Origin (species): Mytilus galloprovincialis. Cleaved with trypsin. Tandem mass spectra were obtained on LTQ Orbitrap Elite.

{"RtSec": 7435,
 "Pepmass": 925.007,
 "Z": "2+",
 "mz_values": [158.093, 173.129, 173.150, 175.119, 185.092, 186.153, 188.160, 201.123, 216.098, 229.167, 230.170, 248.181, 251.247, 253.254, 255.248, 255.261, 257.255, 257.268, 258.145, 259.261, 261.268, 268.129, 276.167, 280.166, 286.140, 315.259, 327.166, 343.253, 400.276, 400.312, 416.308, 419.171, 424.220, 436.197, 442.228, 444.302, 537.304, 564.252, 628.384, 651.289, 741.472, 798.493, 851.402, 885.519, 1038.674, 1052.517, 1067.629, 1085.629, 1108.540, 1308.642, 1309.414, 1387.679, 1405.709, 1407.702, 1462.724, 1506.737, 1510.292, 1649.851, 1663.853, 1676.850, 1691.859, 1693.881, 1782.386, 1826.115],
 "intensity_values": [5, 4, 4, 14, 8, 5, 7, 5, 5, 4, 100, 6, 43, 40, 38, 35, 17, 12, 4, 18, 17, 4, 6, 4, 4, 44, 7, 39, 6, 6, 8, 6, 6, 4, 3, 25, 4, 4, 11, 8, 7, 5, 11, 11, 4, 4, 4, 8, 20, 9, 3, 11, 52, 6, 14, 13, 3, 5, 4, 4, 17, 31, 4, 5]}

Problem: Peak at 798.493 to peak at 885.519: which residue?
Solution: gap=87.026; residue=serine (S); residue mass=87.032

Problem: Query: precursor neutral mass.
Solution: Neutral mass = 2 × (m/z − 1.00728) = 1847.999 Da.

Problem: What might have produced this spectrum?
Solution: [TMT6plex]-ITPSIGSISISQC[Carbamidomethyl]TR
Est. probability: 99%

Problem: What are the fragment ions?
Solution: y1 +R = 175.12 | y2 +T = 276.17 | y3 +C[Carbamidomethyl] = 436.20 | y4 +Q = 564.25 | y5 +S = 651.29 | y7 +SI = 851.40 | y10 +GSI = 1108.54 | y12 +SI = 1308.64 | y13 +P = 1405.71 | y14 +T = 1506.74 | b1 +[TMT6plex]-I = 343.25 | b2 +T = 444.30 | b4 +PS = 628.38 | b5 +I = 741.47 | b6 +G = 798.49 | b7 +S = 885.52 | b9 +IS = 1085.63 | y1-NH3 = 158.09 | y3-NH3 = 419.17 | y13-H2O = 1387.68 | b9-H2O = 1067.63 | a1 = 315.26 | a2 = 416.31 | int. SIG = 258.15 | int. TPS-H2O = 268.13 | int. TPS = 286.14 | int. PSIGS = 442.23 | whole tag = 230.17

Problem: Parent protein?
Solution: Uncharacterized protein (MGAL_10B058600, A0A8B6F3H4), residues 1291 to 1305.

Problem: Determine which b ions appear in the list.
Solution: b1, b2, b4, b5, b6, b7 and b9.

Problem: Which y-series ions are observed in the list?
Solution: y1, y2, y3, y4, y5, y7, y10, y12, y13 and y14.

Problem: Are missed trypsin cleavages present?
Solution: There are none.